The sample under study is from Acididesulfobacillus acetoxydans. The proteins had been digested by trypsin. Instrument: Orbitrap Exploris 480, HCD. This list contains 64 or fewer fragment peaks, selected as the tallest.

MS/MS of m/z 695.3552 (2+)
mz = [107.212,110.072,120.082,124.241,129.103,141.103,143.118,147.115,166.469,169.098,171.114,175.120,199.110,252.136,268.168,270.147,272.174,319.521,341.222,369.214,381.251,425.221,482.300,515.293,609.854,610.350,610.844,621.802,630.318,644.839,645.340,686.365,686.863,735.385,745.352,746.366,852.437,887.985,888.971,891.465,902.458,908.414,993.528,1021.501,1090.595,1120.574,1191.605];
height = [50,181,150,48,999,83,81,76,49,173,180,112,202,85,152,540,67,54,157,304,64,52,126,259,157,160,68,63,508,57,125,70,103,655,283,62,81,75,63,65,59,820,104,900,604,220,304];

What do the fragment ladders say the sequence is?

The precursor's neutral mass is 1388.696 Da, given m/z 695.3552 and charge 2+.

Take water plus a proton (19.018) as the start and read the y series from the C-terminus:
y1 175.120: +156.102 = R
y2 272.174: +97.054 = P
y ion 515.293: +243.119 = a gap consistent with D + K, or G + W, or R + S
y ion 630.318: +115.025 = D
y ion 745.352: +115.034 = a gap consistent with D
y ion 908.414: +163.062 = Y
y ion 1021.501: +113.087 = L/I
y ion 1120.574: +99.073 = V
y ion 1191.605: +71.031 = A
Delta mass, final y ion to intact peptide (MH+): 198.10 = a gap consistent with P + T

b ladder, read from the N-terminal end, beginning with a proton (1.007):
b2 199.110: +198.103 = a gap consistent with P + T
b3 270.147: +71.037 = A
b4 369.214: +99.067 = V
b5 482.300: +113.086 = L/I

Partial sequence: [198.103 Da]AVLY[115.034 Da]D[243.119 Da]PR. Each L may be isoleucine.

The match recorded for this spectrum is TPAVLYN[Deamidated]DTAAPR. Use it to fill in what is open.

TP weighs 198.100, for the gap of 198.103.
N[Deamidated] weighs 115.027, for the gap of 115.034.
TAA weighs 243.122, for the gap of 243.119.
Peptide mass: 1388.694 Da (calculated).

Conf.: confident, 99%
Matched peaks: internal PA-CO (141.103), internal PA (169.098), a2 (171.114), y1 (175.120), b2 (199.110), b3-H2O (252.136), internal PAV (268.168), b3 (270.147), y2 (272.174), a4 (341.222), b4 (369.214), internal PAVL (381.251), b5 (482.300), y5 (515.293), y6 (630.318), y12^2 (644.839), precursor-H2O^2 (686.365), precursor-H2O^2 isotope (686.863), y7 (745.352), y8 (908.414), y9 (1021.501), y10 (1120.574), y11 (1191.605)